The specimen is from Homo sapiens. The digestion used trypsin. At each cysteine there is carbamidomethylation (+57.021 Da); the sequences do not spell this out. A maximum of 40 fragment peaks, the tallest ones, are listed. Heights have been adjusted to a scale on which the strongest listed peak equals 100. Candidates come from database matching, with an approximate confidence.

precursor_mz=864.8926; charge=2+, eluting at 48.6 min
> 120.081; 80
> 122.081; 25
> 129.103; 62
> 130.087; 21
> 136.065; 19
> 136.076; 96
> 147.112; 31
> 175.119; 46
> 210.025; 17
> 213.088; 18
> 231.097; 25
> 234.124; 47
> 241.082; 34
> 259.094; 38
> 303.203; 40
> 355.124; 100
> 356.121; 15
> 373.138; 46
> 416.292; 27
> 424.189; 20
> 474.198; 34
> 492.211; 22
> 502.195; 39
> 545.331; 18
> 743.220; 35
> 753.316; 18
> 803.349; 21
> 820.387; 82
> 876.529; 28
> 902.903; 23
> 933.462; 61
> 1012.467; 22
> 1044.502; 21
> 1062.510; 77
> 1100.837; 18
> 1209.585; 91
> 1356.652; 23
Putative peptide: EENFFEICDELGVK (0.99)
PTMs: only the fixed ones | Chemical formula: C76H113N17O27S | Calculated monoisotopic mass: 1727.7713 Da | Error: -0.4 ppm | Matched intensity: 66% | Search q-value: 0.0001 | Protein: Heterogeneous nuclear ribonucleoprotein L (HNRNPL, P14866) | Protein positions: 514-527 | Measured neutral mass: 1727.771 Da | Termini: one end was not made by the enzyme | Order not shown by the fragments: C8-D9, G12-V13
Annotated peaks:
  120.081 immonium F
  129.103 y1-H2O
  130.087 y1-NH3
  147.112 y1
  231.097 a2
  241.082 b2-H2O
  259.094 b2
  303.203 y3
  355.124 b3-H2O
  373.138 b3
  416.292 y4
  424.189 internal FFE
  502.195 b4-H2O
  545.331 y5
  803.349 y7-NH3
  820.387 y7
  933.462 y8
  1044.502 y9-H2O
  1062.510 y9
  1209.585 y10
  1356.652 y11